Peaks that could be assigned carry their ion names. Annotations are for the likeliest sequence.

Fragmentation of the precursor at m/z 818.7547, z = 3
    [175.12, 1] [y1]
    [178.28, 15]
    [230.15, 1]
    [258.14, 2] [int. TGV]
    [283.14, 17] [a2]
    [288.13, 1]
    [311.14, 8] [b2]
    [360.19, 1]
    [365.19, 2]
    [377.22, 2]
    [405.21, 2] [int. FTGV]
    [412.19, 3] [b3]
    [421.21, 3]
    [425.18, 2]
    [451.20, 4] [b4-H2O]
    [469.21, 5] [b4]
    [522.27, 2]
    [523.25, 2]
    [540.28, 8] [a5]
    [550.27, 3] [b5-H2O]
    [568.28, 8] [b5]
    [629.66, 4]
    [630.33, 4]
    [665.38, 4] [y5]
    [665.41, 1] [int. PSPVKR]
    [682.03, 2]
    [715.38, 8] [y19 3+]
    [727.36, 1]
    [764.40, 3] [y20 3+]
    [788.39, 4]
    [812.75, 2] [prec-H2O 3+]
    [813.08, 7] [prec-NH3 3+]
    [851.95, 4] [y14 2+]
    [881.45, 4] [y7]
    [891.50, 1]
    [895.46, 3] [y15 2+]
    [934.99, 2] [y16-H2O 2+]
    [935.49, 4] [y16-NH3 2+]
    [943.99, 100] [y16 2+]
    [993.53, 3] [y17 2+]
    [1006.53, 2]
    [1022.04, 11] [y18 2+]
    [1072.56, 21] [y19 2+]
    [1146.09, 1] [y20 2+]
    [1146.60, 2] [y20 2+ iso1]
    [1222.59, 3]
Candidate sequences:
1. YFTGVPSPVKRPEDTDMVIFR	99%
Calculated monoisotopic mass: 2453.2413 Da
Backbone bonds with an ion: 10 of 20
Protein match: Isocitrate dehydrogenase [NADP] (icd, P39126)
Position in protein: 124-144
Residues the ladder does not order: P8-D14, T15-D16, M17-F20

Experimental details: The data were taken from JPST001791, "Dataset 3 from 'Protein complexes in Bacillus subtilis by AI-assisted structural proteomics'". The sample derives from Bacillus subtilis subsp. subtilis str. 168. Sample details: strain: 168; material: cells, soluble proteome; treatment: in-cell crosslinking with DSSO; extract: crosslinked peptides enriched by cation exchange and size exclusion chromatography. Protein digestion was performed with trypsin. Instrument | Orbitrap Fusion Lumos.